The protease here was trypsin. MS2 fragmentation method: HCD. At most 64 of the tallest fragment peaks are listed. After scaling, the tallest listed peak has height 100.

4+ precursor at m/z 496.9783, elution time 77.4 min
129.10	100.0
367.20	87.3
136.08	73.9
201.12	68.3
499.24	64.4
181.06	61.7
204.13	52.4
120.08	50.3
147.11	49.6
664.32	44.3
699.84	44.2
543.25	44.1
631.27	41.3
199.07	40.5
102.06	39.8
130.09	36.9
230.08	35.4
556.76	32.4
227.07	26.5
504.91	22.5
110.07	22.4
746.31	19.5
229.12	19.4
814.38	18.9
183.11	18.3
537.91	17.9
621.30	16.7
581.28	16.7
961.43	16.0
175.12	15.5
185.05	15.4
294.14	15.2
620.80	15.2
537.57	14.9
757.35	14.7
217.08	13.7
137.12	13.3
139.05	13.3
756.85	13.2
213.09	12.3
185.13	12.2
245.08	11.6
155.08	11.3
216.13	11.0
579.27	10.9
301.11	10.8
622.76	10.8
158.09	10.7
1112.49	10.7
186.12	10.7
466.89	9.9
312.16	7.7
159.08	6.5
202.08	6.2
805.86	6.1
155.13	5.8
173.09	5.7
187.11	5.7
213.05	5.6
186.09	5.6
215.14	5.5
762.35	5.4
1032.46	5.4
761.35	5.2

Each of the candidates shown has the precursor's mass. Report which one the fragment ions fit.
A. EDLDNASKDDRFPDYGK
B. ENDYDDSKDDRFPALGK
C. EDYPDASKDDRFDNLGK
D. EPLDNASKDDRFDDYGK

A; EDLDNASKDDRFPDYGK. Matched b and y fragment ions: 16 for A, 3 for B, 4 for C and 5 for D.

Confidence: 0.99
Fragment assignments:
- 147.11: y1+
- 204.13: y2+
- 367.20: y3+
- 579.27: y5+
- 499.24: y8++
- 1112.49: y9+
- 556.76: y9++
- 620.80: y10++
- 664.32: y11++
- 699.84: y12++
- 466.89: y12+++
- 756.85: y13++
- 504.91: y13+++
- 814.38: y14++
- 543.25: y14+++
- 245.08: b2+
- 129.10: y1-H2O+
- 130.09: y1-NH3+
- 186.12: y2-H2O+
- 187.11: y2-NH3+
- 805.86: y14-NH3++
- 227.07: b2-H2O+
- 102.06: a1+
- 217.08: a2+
- 158.09: internal NA-CO
- 159.08: internal AS
- 186.09: internal NA
- 201.12: internal DL-CO
- 202.08: internal DN-CO
- 213.09: internal PD
- 216.13: internal SK
- 229.12: internal DL
- 230.08: internal DN
- 301.11: internal DNA
- 120.08: Imm-F
- 136.08: Imm-Y
- 621.30: y10++ isotope
- 757.35: y13++ isotope